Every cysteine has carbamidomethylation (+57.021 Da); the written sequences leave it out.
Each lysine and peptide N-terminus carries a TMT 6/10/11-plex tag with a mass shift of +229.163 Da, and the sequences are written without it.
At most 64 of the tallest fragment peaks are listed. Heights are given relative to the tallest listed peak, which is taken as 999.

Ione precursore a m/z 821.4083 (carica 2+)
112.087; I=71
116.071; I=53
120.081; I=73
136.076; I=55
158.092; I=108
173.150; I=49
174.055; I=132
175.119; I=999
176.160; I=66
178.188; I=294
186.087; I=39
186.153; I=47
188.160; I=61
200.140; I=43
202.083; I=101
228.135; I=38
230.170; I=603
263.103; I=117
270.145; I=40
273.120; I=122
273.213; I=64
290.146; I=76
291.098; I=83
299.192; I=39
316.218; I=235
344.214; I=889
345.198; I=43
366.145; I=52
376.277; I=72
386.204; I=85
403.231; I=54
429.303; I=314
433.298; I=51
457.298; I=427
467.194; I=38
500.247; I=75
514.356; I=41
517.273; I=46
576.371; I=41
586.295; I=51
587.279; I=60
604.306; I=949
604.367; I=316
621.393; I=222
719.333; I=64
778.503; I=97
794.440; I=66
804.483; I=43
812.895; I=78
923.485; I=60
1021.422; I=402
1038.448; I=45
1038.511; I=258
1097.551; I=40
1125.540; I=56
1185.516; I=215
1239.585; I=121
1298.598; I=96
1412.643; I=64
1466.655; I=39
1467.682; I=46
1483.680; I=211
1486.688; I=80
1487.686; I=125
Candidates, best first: {"NIFW(diox)TDSNLDR": 0.90}
Elemental formula: C69[13C]4H109N18[15N]O24 | Monoisotopic mass: 1640.7997 Da | Error: +1.4 ppm | Matched intensity: 76% | Cleavages seen: 9 of 10 | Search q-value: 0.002 | Protein match: Nidogen-1 (NID1, P14543) | Organism: Homo sapiens | Measured neutral mass: 1640.802 Da | Residues whose order the peaks leave open: W4-T5
Peaks accounted for:
mz,ion
112.09,immonium R-NH3
120.08,immonium F
158.09,y1-NH3
175.12,y1
200.14,internal-NL-CO
202.08,internal-SN
228.14,internal-NL
230.17,tag ion
273.12,y2-NH3
290.15,y2
316.22,a1
344.21,b1
366.15,internal-FW(diox)
386.20,y3-NH3
403.23,y3
429.30,a2
457.30,b2
467.19,internal-FW(diox)T
500.25,y4-NH3
517.27,y4
576.37,a3
586.30,y5-H2O
587.28,y5-NH3
604.31,y5
604.37,b3
719.33,y6
812.90,precursor-NH3 2+
923.49,b5
1021.42,y8-NH3
1038.45,y8
1038.51,b6
1097.55,a7
1125.54,b7
1185.52,y9
1239.59,b8
1298.60,y10

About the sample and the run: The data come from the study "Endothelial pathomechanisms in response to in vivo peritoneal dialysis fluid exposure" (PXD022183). Derived from Homo sapiens. Protease used: trypsin. The instrument was Q Exactive, and the fragmentation method was HCD.